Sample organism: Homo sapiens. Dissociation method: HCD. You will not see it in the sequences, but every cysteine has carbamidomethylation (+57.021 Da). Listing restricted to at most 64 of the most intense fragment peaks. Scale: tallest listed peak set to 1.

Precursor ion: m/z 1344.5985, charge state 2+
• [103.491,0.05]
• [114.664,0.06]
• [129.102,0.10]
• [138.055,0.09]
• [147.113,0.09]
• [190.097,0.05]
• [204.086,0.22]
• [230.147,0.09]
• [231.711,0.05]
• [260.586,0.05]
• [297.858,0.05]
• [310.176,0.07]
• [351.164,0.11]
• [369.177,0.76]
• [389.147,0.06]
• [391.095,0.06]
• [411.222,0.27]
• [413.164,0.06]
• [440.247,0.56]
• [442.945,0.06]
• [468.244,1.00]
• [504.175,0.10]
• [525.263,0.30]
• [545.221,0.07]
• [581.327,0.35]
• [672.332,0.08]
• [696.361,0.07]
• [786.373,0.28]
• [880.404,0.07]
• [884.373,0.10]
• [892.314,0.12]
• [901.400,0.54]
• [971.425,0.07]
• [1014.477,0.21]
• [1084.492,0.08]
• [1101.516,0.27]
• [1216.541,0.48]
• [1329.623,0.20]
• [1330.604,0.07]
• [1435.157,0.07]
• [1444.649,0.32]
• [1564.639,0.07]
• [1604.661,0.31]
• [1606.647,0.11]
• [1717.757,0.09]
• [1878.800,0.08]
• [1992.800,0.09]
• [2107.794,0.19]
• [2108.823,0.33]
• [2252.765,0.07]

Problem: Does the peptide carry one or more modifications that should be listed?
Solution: Affirmative: cyclisation to pyroglutamate on the N-terminus.

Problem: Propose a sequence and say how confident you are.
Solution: (pyro)-QVTGVLDDCLCDIDSIDNFNTYK
Chance of being right: 0.99

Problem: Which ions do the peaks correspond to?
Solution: 147.113 -> y1 +K, 310.176 -> y2 +Y, 411.222 -> y3 +T, 525.263 -> y4 +N, 672.332 -> y5 +F, 786.373 -> y6 +N, 901.400 -> y7 +D, 1014.477 -> y8 +I, 1101.516 -> y9 +S, 1216.541 -> y10 +D, 1329.623 -> y11 +I, 1444.649 -> y12 +D, 1604.661 -> y13 +C, 1717.757 -> y14 +L, 1992.800 -> y16 +DC, 369.177 -> b4, 468.244 -> b5 +V, 581.327 -> b6 +L, 696.361 -> b7 +D, 1084.492 -> b10 +DCL, 129.102 -> y1-H2O, 884.373 -> y7-NH3, 351.164 -> b4-H2O, 440.247 -> a5, 389.147 -> int(DCL), 504.175 -> int(LDDC)

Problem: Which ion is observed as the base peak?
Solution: Ion: b5. m/z: 468.244. Corresponds to the first 5 residues (QVTGV), charge 1+.

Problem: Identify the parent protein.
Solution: ERO1-like protein beta (ERO1B, Q86YB8), residues 34 to 56.

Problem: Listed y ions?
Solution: y1, y2, y3, y4, y5, y6, y7, y8, y9, y10, y11, y12, y13, y14 and y16.